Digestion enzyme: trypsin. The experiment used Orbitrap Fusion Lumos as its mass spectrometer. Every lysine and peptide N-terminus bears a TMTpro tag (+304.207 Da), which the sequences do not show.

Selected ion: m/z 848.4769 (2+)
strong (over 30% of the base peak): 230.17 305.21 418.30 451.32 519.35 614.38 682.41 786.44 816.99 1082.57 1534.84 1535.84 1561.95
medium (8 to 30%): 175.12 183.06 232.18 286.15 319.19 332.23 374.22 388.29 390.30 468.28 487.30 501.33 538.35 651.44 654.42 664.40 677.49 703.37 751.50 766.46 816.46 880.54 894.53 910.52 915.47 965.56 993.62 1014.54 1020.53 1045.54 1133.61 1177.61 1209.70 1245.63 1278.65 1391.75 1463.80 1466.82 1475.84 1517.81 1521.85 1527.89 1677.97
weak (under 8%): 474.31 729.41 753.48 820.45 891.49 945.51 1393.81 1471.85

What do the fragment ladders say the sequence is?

Precursor at m/z 848.4769 and 2+, hence neutral mass 1694.939 Da.

Starting from water plus a proton (19.018), the y series reads from the C-terminus:
y1 451.32: +432.30 = K(+304.21)
y2 614.38: +163.06 = Y
y3 729.41: +115.03 = D
y4 786.44: +57.03 = G
y5 915.47: +129.03 = E
y6 1014.54: +99.07 = V
y7 1177.61: +163.07 = Y
y8 1278.65: +101.04 = T
Interval from the last y ion to the full peptide (MH+): 417.30 = L/I with the terminal +304.21

Starting from a proton (1.007), the b series reads from the N-terminus:
b1 418.30: +417.29 = L/I with the terminal +304.21
b2 519.35: +101.05 = T
b3 682.41: +163.06 = Y
b5 910.52: +228.11 = a gap (could be D + L/I, or E + V, or M + P, in either order)
b7 1082.57: +172.05 = a gap (could be D + G, in either order)
b8 1245.63: +163.06 = Y
Difference between MH+ less water and the last b ion: 432.31 = K(+304.21)

The match is LTYVEGDYK (calculated mass 1694.938 Da). Caveat: nothing in these steps tells L from I.

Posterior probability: 99%
Fragment matches:
| m/z | ion |
|---|---|
| 451.32 | y1 |
| 614.38 | y2 |
| 729.41 | y3 |
| 786.44 | y4 |
| 915.47 | y5 |
| 1014.54 | y6 |
| 1177.61 | y7 |
| 1278.65 | y8 |
| 418.30 | b1 |
| 519.35 | b2 |
| 682.41 | b3 |
| 910.52 | b5 |
| 1082.57 | b7 |
| 1245.63 | b8 |
| 501.33 | b2-H2O |
| 664.40 | b3-H2O |
| 390.30 | a1 |
| 654.42 | a3 |
| 305.21 | whole tag |